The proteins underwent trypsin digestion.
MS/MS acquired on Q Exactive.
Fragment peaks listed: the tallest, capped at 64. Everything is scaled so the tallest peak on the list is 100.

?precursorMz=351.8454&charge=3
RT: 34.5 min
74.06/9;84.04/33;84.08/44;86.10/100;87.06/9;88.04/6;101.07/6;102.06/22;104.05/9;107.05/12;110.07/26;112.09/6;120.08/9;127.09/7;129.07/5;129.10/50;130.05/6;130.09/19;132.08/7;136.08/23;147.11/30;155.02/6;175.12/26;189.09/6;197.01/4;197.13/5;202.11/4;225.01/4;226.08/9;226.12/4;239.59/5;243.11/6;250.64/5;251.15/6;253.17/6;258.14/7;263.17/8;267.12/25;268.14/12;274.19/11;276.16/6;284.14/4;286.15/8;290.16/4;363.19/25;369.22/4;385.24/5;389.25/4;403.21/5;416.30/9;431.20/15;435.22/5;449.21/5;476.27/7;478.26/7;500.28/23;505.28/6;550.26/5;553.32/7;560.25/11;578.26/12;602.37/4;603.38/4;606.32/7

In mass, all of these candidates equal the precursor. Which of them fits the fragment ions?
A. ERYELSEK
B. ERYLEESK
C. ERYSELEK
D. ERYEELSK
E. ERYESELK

A fits best.

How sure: 99%
Peak labels: 86.10 = Imm-L/I, 129.10 = y1-H2O, 84.08 = Imm-K-NH3, 84.04 = Imm-E-H2O, 147.11 = y1, 363.19 = y3, 136.08 = Imm-Y, 102.06 = a1, 130.09 = y1-NH3, 431.20 = b3-H2O, 578.26 = b4, 268.14 = b2-H2O, 560.25 = b4-H2O, 74.06 = y1^2, 286.15 = b2, 258.14 = y2-H2O, 476.27 = y4, 112.09 = Imm-R-NH3, 276.16 = y2, 550.26 = a4, 449.21 = b3